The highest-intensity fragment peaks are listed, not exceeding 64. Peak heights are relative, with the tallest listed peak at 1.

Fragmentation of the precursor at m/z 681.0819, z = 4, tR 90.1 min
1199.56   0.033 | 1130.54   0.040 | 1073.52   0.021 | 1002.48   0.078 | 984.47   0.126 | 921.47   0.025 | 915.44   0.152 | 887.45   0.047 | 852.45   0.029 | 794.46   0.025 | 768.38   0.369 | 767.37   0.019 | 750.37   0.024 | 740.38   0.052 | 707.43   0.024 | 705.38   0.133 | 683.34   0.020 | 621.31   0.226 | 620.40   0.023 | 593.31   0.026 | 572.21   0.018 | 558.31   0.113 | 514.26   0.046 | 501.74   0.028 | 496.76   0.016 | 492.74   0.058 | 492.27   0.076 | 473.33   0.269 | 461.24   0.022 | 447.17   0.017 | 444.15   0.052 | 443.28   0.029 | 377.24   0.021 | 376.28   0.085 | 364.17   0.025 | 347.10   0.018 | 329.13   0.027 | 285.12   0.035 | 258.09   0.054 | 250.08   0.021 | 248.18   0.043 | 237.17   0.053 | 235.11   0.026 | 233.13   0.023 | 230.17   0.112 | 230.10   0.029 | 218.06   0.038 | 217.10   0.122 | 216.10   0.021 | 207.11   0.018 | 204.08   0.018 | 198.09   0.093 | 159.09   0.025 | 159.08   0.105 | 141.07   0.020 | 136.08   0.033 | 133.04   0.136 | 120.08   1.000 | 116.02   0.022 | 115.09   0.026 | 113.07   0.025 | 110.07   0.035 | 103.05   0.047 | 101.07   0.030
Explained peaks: 376.28: y1 | 473.33: y2 | 237.17: y2^2 | 620.40: y3 | 707.43: y4 | 794.46: y5 | 683.34: y10^2 | 443.28: b3 | 558.31: b4 | 705.38: b5 | 852.45: b6 | 921.47: b7-18 | 141.07: internal SA-18 | 159.08: internal SA | 198.09: internal QS-18 | 207.11: internal FS-28 | 216.10: internal QS | 217.10: internal FS-18 | 230.10: internal PC[Carbamidomethyl]-28 | 235.11: internal FS | 258.09: internal PC[Carbamidomethyl] | 329.13: internal PC[Carbamidomethyl]A | 347.10: internal C[Carbamidomethyl]AD | 444.15: internal PC[Carbamidomethyl]AD | 572.21: internal PC[Carbamidomethyl]ADQ | 101.07: imm. Q | 120.08: imm. F | 133.04: imm. C(cam) | 230.17: tag ion
Potential peptides:
#1 [TMT6plex]-AAAN[Deamidated]FFSASC[Carbamidomethyl]VPC[Carbamidomethyl]ADQSSFPK[TMT6plex], 99%
Chemical formula: C114[13C]8H183N27[15N]2O37S2
Theoretical neutral mass: 2720.2980 Da
Precursor mass error: +0.2 ppm
Matched intensity: 59%
Protein match: Serotransferrin (TF, Q29443)
Residues: 167-187
Protein's organism: Bos taurus
Neutral mass: 2720.298 Da
Order taken from the database: A1-A3, S7-V11, P12-Q16

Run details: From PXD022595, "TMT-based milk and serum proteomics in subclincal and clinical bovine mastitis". Origin (species): Bos taurus. The digestion used trypsin. Which instrument? Q Exactive.